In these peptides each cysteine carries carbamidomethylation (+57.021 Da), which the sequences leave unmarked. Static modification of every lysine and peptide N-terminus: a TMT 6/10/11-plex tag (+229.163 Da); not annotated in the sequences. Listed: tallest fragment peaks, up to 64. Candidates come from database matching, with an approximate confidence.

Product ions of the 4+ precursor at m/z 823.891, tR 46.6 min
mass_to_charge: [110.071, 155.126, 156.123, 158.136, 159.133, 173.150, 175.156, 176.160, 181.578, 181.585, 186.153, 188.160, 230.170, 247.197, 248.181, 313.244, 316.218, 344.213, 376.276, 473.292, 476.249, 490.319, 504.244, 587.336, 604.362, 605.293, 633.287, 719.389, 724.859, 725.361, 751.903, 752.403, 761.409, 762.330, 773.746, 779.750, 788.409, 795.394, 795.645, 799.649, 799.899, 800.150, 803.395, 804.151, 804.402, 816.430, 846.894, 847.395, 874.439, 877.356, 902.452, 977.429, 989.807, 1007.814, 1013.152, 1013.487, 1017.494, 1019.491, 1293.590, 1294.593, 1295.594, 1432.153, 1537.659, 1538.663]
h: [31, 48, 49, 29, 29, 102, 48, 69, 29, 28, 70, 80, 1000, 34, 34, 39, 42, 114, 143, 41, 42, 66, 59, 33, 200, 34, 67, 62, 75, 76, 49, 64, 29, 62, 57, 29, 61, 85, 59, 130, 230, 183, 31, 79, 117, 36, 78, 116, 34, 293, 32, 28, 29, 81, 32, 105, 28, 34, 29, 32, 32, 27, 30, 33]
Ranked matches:
1. NCEEDVKDEDKENNS[Phospho]DNNK - 99%
PTMs: phosphorylation on S15 | Formula: C119[13C]16H219N32[15N]4O54PS | Explained intensity: 55% | Backbone bonds with an ion: 11 of 18 | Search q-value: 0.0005 | From protein: HECT-type E3 ubiquitin transferase (PF3D7_0704600, C0H4K6) | Species: Plasmodium falciparum | Residues the ladder does not order: V6-D8, E9-D10, K11-S15
Fragment annotation: 230.17 cleaved tag | 316.22 a1 | 344.21 b1 | 376.28 y1 | 473.29 y2-NH3 | 476.25 a2 | 490.32 y2 | 504.24 b2 | 587.34 y3-NH3 | 604.36 y3 | 605.29 a3 | 633.29 b3 | 719.39 y4 | 724.86 b8(2+) | 725.36 b8(2+) M+1 | 751.90 y9-H3PO4(2+) | 752.40 y9-H3PO4(2+) M+1 | 762.33 b4 | 788.41 y5-H3PO4 | 846.89 b10(2+) | 847.40 b10(2+) M+1 | 877.36 b5 | 902.45 y6-H3PO4

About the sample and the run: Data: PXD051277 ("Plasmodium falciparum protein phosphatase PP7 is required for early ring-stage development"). The sample analysed here came from Plasmodium falciparum 3D7. Conditions of this sample: strain: 3D7 DiCre PP7-HA:loxP; material: schizonts (saponin-lysed parasite pellet); medium: RPMI 1640 with Albumax II in human erythrocytes; extract: SMOAC phosphopeptide enrichment, basic reversed-phase fractionation; tmt channels: vehicle (DMSO) vs rapamycin-induced PP7 disruption, 5 each; fraction: fraction 4. Digestion: trypsin. Instrument: Orbitrap Eclipse, HCD.